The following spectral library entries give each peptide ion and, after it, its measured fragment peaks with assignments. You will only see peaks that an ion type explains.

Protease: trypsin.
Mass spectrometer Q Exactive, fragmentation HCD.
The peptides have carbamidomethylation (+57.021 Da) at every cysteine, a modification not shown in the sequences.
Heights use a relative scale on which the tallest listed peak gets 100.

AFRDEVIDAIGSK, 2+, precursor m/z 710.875
120.081	11	imm F
129.102	50	y1-18
130.086	23	y1-17
147.113	34	y1
216.135	18	y2-18
234.145	46	y2
273.156	11	y3-18
291.166	78	y3
404.251	19	y4
473.736	16	b8^2
475.289	40	y5
619.285	10	b5
701.871	14	parent-18^2
718.352	16	b6
831.432	11	b7
946.464	100	b8
1017.499	74	b9
1046.536	11	y10
1102.589	23	a10
1130.587	36	b10
1187.599	20	b11
How sure: 99%

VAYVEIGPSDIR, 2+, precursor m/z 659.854
136.076	62	imm Y
143.118	12	a2
158.093	2	y1-17
171.113	15	b2
175.120	13	y1
185.093	2	PS internal
201.124	5	VE-28 internal
207.114	2	AY-28 internal
229.118	8	VE internal
235.108	8	AY internal
235.144	29	YV-28 internal
263.140	14	YV internal
288.204	64	y2
300.156	2	EIG internal
334.177	46	b3
342.205	2	VEI internal
392.181	13	YVE internal
399.227	2	VEIG internal
405.252	9	a4
433.246	6	b4
463.220	15	AYVE internal
534.291	2	a5
562.293	9	b5
587.315	33	y5
627.311	7	y6-17
644.338	100	y6
757.423	64	y7
868.453	9	y8-18
886.466	87	y8
985.535	42	y9
1148.593	15	y10
1219.629	5	y11
How sure: 99%